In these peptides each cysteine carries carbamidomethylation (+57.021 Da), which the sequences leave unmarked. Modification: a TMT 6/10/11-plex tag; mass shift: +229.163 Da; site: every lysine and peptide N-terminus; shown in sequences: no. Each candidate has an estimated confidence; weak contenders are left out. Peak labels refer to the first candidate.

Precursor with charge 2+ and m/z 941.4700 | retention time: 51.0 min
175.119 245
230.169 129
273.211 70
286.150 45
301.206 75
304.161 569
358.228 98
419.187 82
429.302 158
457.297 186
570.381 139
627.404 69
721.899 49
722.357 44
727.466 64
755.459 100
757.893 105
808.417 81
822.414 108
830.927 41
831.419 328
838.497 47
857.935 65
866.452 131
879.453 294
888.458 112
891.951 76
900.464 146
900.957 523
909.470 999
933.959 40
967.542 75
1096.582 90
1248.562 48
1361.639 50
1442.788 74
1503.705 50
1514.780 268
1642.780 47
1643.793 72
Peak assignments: y1 175.119 | y2 304.161 | y3 419.187 | y5 722.357 | b1 301.206 | b2 358.228 | b3 457.297 | b4 570.381 | b5 627.404 | b6 755.459 | y2-H2O 286.150 | y10-CH4SO 1248.562 | y11-CH4SO 1361.639 | b7-CH4SO 838.497 | b8-CH4SO 967.542 | b9-CH4SO 1096.582 | b12-CH4SO 1514.780 | a1 273.211 | a3 429.302 | a6 727.466 | precursor-CH4SO^2 909.470 | whole tag 230.169
Peptide candidates: {"AGVLGQM(+15.99)EEFRDER": "confident, 99%"}
PTMs: oxidation on M7; Calculated monoisotopic mass: 1880.9254 Da; Share of listed intensity explained: 61%; Backbone bonds with an ion: 10 of 13; Stretches of unproven order: M7-E9, F10-R11

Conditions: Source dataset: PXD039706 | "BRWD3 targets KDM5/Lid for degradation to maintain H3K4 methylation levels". Sample: Drosophila melanogaster. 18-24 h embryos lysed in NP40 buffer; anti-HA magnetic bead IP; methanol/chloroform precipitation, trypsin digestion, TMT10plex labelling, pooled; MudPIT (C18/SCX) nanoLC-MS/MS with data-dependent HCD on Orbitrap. Sample conditions: material: embryos; time: 18-24 h after egg laying; extract: anti-HA immunoprecipitation; mixed conditions: BRWD3-HA IP and Oregon-R control IP, 3 replicates each. Proteins were cut into peptides with trypsin. Acquisition details: instrument Orbitrap Fusion, fragmentation HCD.